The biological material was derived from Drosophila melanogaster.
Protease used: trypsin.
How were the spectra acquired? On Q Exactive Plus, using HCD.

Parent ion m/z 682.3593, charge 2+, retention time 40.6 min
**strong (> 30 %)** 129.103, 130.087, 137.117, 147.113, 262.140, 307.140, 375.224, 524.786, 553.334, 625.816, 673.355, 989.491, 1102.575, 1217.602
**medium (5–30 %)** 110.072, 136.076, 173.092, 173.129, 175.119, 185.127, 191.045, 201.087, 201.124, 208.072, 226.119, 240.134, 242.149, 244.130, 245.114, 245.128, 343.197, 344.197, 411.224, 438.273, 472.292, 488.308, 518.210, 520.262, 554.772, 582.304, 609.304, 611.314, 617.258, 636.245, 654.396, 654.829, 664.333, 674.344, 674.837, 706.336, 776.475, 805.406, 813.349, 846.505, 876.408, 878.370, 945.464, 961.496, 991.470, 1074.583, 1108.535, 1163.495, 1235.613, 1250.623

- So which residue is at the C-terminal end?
  K = lysine.

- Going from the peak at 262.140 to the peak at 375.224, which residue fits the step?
  The separation is 113.084, consistent with leucine or isoleucine (L/I) at residue mass 113.084.

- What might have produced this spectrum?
  ISDSDRTTILDK
Certainty: 0.99
Other possibilities: none

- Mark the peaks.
  147.113: y1 | 262.140: y2 | 375.224: y3 | 488.308: y4 | 846.505: y7 | 524.786: y9^2 | 582.304: y10^2 | 1250.623: y11 | 625.816: y11^2 | 201.124: b2 | 518.210: b5 | 876.408: b8 | 989.491: b9 | 1102.575: b10 | 1217.602: b11 | 609.304: b11^2 | 129.103: y1-H2O | 130.087: y1-NH3 | 244.130: y2-H2O | 245.114: y2-NH3 | 173.129: a2 | 961.496: a9 | 1074.583: a10 | 673.355: parent-H2O^2 | 472.292: int(RTTI)

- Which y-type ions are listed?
  y1, y2, y3, y4, y7, y9, y10 and y11.

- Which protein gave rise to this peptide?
  Heat shock 70 kDa protein cognate 4 (Hsc70-4, P11147), residues 562 to 573.